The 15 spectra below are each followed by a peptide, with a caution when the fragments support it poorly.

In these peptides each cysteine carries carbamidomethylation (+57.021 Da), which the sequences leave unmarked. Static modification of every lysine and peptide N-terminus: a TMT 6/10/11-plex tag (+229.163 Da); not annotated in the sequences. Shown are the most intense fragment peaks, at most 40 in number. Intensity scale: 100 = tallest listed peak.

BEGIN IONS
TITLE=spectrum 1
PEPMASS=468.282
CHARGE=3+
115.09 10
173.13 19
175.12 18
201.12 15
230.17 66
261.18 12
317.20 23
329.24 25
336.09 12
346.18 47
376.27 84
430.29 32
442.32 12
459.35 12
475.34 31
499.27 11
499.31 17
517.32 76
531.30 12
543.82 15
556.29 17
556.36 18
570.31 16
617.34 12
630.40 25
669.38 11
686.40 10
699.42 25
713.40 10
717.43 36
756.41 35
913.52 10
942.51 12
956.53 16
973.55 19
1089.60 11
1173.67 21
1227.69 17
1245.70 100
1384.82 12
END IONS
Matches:
1. SISISVAR(me)GGGR, 90%
Intensity explained: 54%
Source protein: Keratin, type II cytoskeletal 1 (KRT1, P04264)
Protein positions: 75-86
Neutral mass: 1401.824 Da
Explained peaks: 517.32 [b_3] | 230.17 [whole tag] | 346.18 [y_4] | 717.43 [b_5] | 756.41 [y_8-NH3] | 430.29 [b_2] | 630.40 [b_4] | 699.42 [b_5-H2O] | 317.20 [b_1] | 973.55 [y_10] | 173.13 [int IS-CO] | 175.12 [y_1] | 499.31 [b_3-H2O] | 570.31 [y_6-NH3] | 956.53 [y_10-NH3] | 543.82 [y_11^2] | 201.12 [int IS] | 499.27 [y_5-NH3] | 669.38 [y_7-NH3] | 686.40 [y_7]

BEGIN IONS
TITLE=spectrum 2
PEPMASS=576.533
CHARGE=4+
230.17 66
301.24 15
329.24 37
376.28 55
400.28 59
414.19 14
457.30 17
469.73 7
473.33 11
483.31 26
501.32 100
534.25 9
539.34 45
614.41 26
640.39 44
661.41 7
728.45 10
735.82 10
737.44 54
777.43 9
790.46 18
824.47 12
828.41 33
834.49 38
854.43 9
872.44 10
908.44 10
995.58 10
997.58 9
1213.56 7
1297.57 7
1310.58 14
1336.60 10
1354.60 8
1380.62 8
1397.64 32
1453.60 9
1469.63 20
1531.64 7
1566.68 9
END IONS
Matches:
1. VATLNSEEENDPPTYK plus a calcium ion in place of two protons (+37.947 Da), site not determined, 90%
Source protein: Vigilin (Hdlbp, Q8VDJ3)
Protein positions: 26-41
Neutral mass: 2302.103 Da
Explained peaks: 501.32 [b_3] | 230.17 [whole tag] | 400.28 [b_2] | 376.28 [y_1] | 737.44 [y_4] | 539.34 [y_2] | 640.39 [y_3] | 834.49 [y_5] | 329.24 [b_1] | 614.41 [b_4] | 483.31 [b_3-H2O] | 1469.63 [b_11] | 301.24 [a_1] | 473.33 [a_3] | 728.45 [b_5] | 735.82 [y_10-H2O^2] | 1336.60 [b_10-H2O] | 1566.68 [b_12] | 1354.60 [b_10]

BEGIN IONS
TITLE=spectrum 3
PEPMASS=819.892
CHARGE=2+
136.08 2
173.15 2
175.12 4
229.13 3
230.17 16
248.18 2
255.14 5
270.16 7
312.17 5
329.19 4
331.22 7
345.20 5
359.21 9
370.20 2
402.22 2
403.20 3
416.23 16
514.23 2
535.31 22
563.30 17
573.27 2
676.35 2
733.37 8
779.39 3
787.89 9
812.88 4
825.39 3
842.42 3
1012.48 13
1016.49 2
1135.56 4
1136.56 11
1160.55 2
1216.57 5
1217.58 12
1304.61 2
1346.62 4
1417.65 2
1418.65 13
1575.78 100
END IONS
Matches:
1. EGFP(ox)GP(ox)P(ox)GFM(ox)GPR, 75%
2. none of these, 25%
Neutral mass: 1637.769 Da
Explained peaks: 535.31 [a_3] | 563.30 [b_3] | 416.23 [b_2] | 230.17 [whole tag] | 1012.48 [y_10-CH4SO] | 787.89 [prec-CH4SO^2] | 359.21 [b_1] | 733.37 [b_5] | 331.22 [a_1] | 1216.57 [y_12-CH4SO] | 312.17 [y_3-NH3] | 255.14 [y_2-NH3] | 329.19 [y_3] | 175.12 [y_1] | 842.42 [y_8-CH4SO] | 676.35 [b_4] | 1016.49 [b_8]

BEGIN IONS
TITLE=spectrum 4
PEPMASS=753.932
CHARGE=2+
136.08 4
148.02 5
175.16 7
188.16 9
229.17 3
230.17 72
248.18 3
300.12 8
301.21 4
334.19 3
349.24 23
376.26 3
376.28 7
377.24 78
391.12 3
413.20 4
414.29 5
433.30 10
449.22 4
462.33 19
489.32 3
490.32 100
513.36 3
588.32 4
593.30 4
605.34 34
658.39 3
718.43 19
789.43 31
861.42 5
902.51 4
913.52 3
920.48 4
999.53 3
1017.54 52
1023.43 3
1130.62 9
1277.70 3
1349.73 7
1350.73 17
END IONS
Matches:
1. FLPSDIN(deam)GGK, 85%
2. none of these, 15%
Intensity explained: 83%
Source protein: Tudor domain-containing protein 3 (Tdrd3, Q91W18)
Protein positions: 52-61
Neutral mass: 1505.849 Da
Explained peaks: 490.32 [b_2] | 377.24 [b_1] | 230.17 [whole tag] | 1017.54 [b_7] | 605.34 [y_4] | 789.43 [b_5] | 349.24 [a_1] | 718.43 [y_5] | 462.33 [a_2] | 433.30 [y_2] | 1130.62 [y_9] | 300.12 [int PSD] | 376.28 [y_1] | 413.20 [int LPSD] | 920.48 [y_7] | 902.51 [b_6] | 588.32 [y_4-NH3] | 999.53 [b_7-H2O]

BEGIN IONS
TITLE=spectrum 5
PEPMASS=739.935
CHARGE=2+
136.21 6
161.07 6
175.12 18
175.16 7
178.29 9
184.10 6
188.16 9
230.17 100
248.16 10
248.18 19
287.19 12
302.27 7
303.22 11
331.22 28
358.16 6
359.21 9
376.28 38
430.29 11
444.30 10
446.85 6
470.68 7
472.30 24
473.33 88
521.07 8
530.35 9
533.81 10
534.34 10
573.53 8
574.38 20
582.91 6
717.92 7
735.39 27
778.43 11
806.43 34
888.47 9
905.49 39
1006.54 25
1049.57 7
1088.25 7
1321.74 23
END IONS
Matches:
1. TVSW(diox)AVTPK, 90%
Intensity explained: 62%
Neutral mass: 1477.855 Da
Explained peaks: 230.17 [whole tag] | 473.33 [y_2] | 905.49 [b_6] | 376.28 [y_1] | 806.43 [b_5] | 331.22 [b_1] | 735.39 [b_4] | 1006.54 [b_7] | 574.38 [y_3] | 303.22 [a_1] | 778.43 [a_5] | 430.29 [b_2] | 1049.57 [y_7]

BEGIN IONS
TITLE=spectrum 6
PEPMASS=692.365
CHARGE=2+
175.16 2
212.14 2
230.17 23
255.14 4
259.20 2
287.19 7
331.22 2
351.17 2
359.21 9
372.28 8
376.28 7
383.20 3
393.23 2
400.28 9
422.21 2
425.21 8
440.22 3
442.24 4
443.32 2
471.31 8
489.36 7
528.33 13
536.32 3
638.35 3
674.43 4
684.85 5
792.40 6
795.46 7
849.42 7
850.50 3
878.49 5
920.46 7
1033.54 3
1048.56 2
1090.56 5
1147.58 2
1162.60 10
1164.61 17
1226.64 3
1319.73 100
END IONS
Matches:
1. GLAGPP(ox)GM(ox)P(ox)GPR, 65%
2. none of these, 35%
Neutral mass: 1382.715 Da
Explained peaks: 230.17 [whole tag] | 528.33 [b_4] | 400.28 [b_2] | 425.21 [y_4-NH3] | 372.28 [a_2] | 471.31 [b_3] | 795.46 [b_7] | 920.46 [y_10-CH4SO] | 287.19 [b_1] | 849.42 [y_9-CH4SO] | 792.40 [y_8-CH4SO] | 878.49 [b_8-CH4SO] | 442.24 [y_4] | 255.14 [y_2-NH3] | 1033.54 [y_11-CH4SO] | 1048.56 [b_10-CH4SO] | 443.32 [a_3] | 259.20 [a_1]

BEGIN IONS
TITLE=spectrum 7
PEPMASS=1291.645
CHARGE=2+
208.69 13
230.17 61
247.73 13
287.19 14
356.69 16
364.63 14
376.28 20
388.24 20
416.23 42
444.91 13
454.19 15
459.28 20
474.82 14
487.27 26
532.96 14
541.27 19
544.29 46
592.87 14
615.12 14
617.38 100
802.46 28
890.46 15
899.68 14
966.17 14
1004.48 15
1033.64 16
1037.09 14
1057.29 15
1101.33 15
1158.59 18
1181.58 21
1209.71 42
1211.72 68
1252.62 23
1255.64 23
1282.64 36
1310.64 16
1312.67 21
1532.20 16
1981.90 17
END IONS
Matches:
1. GEAGPP(ox)GP(ox)AGFAGPP(ox)GADGQP(ox)GAK, 20%
2. GEAGP(ox)P(ox)GPAGFAGPP(ox)GADGQP(ox)GAK, 20%
3. none of these, 60%
Localization is not certain.
Neutral mass: 2581.275 Da
Explained peaks (best match): 617.38 [y_4] | 230.17 [whole tag] | 544.29 [b_4] | 416.23 [b_2] | 1282.64 [prec-H2O^2] | 802.46 [y_6] | 487.27 [b_3] | 1255.64 [y_11] | 1252.62 [b_12-H2O] | 1181.58 [b_11-H2O] | 1312.67 [y_12] | 376.28 [y_1] | 459.28 [a_3] | 388.24 [a_2] | 1158.59 [y_10] | 454.19 [int PP(ox)GAD] | 287.19 [b_1]

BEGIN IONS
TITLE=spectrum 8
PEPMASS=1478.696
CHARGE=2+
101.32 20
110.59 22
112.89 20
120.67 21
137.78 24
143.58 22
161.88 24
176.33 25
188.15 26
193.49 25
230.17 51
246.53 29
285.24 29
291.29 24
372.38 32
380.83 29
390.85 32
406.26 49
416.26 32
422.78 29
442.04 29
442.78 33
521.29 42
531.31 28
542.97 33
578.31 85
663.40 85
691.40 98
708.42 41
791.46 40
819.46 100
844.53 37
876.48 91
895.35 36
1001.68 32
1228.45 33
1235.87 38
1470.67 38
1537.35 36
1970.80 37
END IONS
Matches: unknown
Neutral mass: 2955.377 Da

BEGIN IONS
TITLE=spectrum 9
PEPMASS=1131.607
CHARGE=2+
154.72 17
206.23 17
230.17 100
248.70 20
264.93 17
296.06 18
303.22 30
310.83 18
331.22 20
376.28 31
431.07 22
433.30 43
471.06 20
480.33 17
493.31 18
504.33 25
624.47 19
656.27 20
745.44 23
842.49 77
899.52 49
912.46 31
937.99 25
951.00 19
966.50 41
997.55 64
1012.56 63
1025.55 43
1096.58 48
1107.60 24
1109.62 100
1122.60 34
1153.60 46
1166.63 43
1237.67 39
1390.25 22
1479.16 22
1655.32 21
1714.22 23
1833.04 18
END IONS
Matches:
1. TGP(ox)P(ox)GPSGIAGPP(ox)GPP(ox)GAAGK, 35%
2. TGPP(ox)GP(ox)SGIAGPP(ox)GPP(ox)GAAGK, 35%
3. none of these, 30%
Localization is not certain.
Neutral mass: 2261.199 Da
Explained peaks (best match): 1109.62 [y_10] | 230.17 [whole tag] | 842.49 [y_7] | 997.55 [a_9] | 1012.56 [y_9] | 899.52 [y_8] | 1096.58 [b_10] | 1153.60 [b_11] | 1025.55 [b_9] | 433.30 [y_2] | 1166.63 [y_11] | 966.50 [y_20^2] | 1237.67 [y_12] | 1122.60 [prec-H2O^2] | 912.46 [b_8] | 376.28 [y_1] | 303.22 [a_1] | 937.99 [y_19^2] | 504.33 [y_3] | 745.44 [y_6] | 331.22 [b_1]

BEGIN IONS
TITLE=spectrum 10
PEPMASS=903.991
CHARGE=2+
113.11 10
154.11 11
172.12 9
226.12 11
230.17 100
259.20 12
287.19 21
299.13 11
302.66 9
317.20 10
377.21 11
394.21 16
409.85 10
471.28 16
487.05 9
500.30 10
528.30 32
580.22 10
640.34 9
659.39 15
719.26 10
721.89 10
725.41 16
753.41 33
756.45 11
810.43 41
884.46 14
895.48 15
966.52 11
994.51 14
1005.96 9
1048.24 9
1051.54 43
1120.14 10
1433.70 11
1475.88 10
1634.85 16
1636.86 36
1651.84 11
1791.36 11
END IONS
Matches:
1. GPSGPQGPSGPP(ox)GP(ox)K, 70%
2. none of these, 30%
Neutral mass: 1805.967 Da
Explained peaks: 230.17 [whole tag] | 1051.54 [b_10] | 810.43 [b_7] | 753.41 [b_6] | 528.30 [b_4] | 287.19 [b_1] | 471.28 [b_3] | 725.41 [a_6] | 895.48 [prec-NH3^2] | 659.39 [y_4] | 994.51 [b_9] | 259.20 [a_1] | 299.13 [int GPSG] | 756.45 [y_5] | 966.52 [a_9] | 500.30 [a_4] | 640.34 [y_11^2]

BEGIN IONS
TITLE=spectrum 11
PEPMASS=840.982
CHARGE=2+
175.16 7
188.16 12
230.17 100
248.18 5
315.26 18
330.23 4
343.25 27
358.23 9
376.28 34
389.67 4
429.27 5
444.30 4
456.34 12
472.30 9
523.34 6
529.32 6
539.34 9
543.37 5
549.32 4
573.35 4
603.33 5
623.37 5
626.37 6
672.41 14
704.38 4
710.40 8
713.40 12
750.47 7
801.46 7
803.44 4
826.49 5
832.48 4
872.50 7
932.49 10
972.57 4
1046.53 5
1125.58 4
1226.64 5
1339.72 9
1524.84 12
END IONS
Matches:
1. ILTDEAVSGW(kyn)K, 90%
Intensity explained: 56%
Source protein: Ubiquitin carboxyl-terminal hydrolase 9X (Usp9x, P70398)
Protein positions: 131-141
Neutral mass: 1679.949 Da
Explained peaks: 230.17 [whole tag] | 376.28 [y_1] | 343.25 [b_1] | 315.26 [a_1] | 672.41 [b_4] | 456.34 [b_2] | 710.40 [y_4] | 801.46 [b_5] | 872.50 [b_6] | 623.37 [y_3] | 549.32 [y_2-NH3]

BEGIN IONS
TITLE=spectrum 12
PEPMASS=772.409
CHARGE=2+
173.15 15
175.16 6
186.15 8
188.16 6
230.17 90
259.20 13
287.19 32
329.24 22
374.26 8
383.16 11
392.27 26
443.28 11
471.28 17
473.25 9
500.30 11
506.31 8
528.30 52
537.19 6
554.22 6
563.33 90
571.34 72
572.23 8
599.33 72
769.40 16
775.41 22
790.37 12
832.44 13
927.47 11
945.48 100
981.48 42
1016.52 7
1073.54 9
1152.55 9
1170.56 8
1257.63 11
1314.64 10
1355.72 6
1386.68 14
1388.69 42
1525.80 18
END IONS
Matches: unassigned
Neutral mass: 1542.803 Da

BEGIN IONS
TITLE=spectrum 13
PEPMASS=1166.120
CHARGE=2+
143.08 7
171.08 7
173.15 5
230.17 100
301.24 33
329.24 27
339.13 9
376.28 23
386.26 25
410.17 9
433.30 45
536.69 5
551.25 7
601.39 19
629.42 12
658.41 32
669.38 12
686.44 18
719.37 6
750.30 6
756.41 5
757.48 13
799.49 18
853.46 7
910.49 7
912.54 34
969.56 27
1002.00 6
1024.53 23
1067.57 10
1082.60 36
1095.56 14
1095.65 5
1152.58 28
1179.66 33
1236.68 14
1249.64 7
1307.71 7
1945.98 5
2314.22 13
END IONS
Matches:
1. VGP(ox)P(ox)GPSGNAGPP(ox)GP(ox)P(ox)GPVGK, 70%
2. none of these, 30%
Neutral mass: 2330.225 Da
Explained peaks: 230.17 [whole tag] | 433.30 [y_2] | 1082.60 [y_9] | 912.54 [y_7] | 301.24 [a_1] | 1179.66 [y_10] | 1152.58 [b_11] | 969.56 [y_8] | 329.24 [b_1] | 386.26 [b_2] | 376.28 [y_1] | 1024.53 [b_9] | 799.49 [y_6] | 686.44 [y_5] | 1236.68 [y_11] | 1095.56 [b_10] | 629.42 [y_4] | 669.38 [b_5] | 1067.57 [a_10] | 551.25 [int PP(ox)GP(ox)P(ox)G] | 1307.71 [y_12] | 1249.64 [b_12] | 853.46 [b_7] | 143.08 [int GP(ox)-CO] | 910.49 [b_8] | 171.08 [int GP(ox)] | 1002.00 [y_20^2] | 1945.98 [y_19]

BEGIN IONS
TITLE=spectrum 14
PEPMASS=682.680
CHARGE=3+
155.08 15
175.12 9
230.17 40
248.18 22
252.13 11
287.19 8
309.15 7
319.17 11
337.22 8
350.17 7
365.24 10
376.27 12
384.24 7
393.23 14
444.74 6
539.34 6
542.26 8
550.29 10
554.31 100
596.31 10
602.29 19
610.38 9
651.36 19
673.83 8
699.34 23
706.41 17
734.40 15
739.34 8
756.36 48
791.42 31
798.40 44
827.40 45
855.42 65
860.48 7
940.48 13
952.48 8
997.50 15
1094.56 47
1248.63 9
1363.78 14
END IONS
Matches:
1. GPP(ox)GPM(ox)GPPGLAGPPGESGR, 65%
2. GPP(ox)GP(ox)MGPPGLAGPPGESGR, 5%
3. none of these, 30%
Localization is not certain.
Neutral mass: 2045.018 Da
Explained peaks (best match): 554.31 [b_4] | 855.42 [b_7] | 756.36 [y_8] | 1094.56 [y_12] | 827.40 [y_9] | 798.40 [b_6] | 230.17 [whole tag] | 791.42 [b_7-CH4SO] | 699.34 [y_7] | 651.36 [b_5] | 602.29 [y_6] | 155.08 [int GP] | 734.40 [b_6-CH4SO] | 997.50 [y_11] | 940.48 [y_10] | 319.17 [y_3] | 252.13 [int GPP] | 596.31 [y_13^2] | 175.12 [y_1] | 1248.63 [y_14] | 952.48 [b_8] | 739.34 [y_8-NH3] | 287.19 [b_1] | 350.17 [y_7^2] | 384.24 [b_2] | 309.15 [int GPPG]

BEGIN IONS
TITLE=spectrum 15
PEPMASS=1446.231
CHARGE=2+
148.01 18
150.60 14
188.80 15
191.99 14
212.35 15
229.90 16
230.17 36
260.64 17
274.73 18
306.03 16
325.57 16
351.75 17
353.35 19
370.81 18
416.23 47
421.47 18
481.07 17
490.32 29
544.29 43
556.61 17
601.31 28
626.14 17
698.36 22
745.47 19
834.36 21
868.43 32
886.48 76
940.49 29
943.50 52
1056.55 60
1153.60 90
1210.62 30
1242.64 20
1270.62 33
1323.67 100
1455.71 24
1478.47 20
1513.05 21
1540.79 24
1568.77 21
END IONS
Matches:
1. GEQGPP(ox)GPTGFQGLP(ox)GPP(ox)GPP(ox)GEGGK, 70%
2. none of these, 30%
Neutral mass: 2890.447 Da
Explained peaks: 1323.67 [y_12] | 1153.60 [y_10] | 886.48 [y_7] | 1056.55 [y_9] | 943.50 [y_8] | 416.23 [b_2] | 544.29 [b_3] | 230.17 [whole tag] | 1270.62 [b_11] | 868.43 [b_7] | 1210.62 [y_11] | 490.32 [y_3] | 601.31 [b_4] | 1455.71 [b_13] | 698.36 [b_5]

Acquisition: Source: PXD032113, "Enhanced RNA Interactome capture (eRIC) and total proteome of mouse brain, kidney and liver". Sample from Mus musculus. Digestion was done with trypsin. Measurements were performed with Orbitrap Fusion Lumos as the instrument.